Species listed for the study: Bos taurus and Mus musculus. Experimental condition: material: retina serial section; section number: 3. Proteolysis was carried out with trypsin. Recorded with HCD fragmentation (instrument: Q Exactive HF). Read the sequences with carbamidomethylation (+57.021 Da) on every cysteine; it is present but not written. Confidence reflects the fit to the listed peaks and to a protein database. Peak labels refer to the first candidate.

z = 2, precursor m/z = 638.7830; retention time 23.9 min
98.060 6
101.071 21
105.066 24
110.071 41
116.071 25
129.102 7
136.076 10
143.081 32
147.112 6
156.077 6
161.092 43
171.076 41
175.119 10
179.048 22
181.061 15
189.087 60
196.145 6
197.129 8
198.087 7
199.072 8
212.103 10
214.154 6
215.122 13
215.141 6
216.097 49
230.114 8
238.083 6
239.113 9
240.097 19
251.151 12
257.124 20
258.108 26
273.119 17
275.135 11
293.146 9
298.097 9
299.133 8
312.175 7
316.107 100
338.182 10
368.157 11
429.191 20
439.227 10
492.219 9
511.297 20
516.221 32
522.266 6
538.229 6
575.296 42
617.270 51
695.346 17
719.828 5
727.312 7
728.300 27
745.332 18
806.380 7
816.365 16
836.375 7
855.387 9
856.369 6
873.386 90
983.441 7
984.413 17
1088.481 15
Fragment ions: y1 = 179.048 | y2 = 316.107 | y3 = 429.191 | y4 = 516.221 | y5 = 617.270 | y6 = 745.332 | y7 = 816.365 | y8 = 873.386 | y10 = 1088.481 | b2 = 189.087 | y2-H2O = 298.097 | y6-H2O = 727.312 | y6-NH3 = 728.300 | y9-H2O = 983.441 | y9-NH3 = 984.413 | y9-H2O^2 = 492.219 | b2-H2O = 171.076 | b3-H2O = 258.108 | a2 = 161.092 | SQ-H2O internal = 198.087 | QT-H2O internal = 212.103 | SQ internal = 216.097 | QT internal = 230.114 | LH internal = 251.151 | QGA internal = 257.124 | SQG internal = 273.119 | SLH internal = 338.182 | TSLH internal = 439.227 | Imm-Q = 101.071 | Imm-H = 110.071
Sequence: STSQGAQTSLHC [high]
Calculated monoisotopic mass: 1275.5514 Da
Mass error: +0.1 ppm
Share of listed intensity explained: 67%
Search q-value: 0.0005
Protein match: Retinol dehydrogenase 12 (Rdh12, Q8BYK4)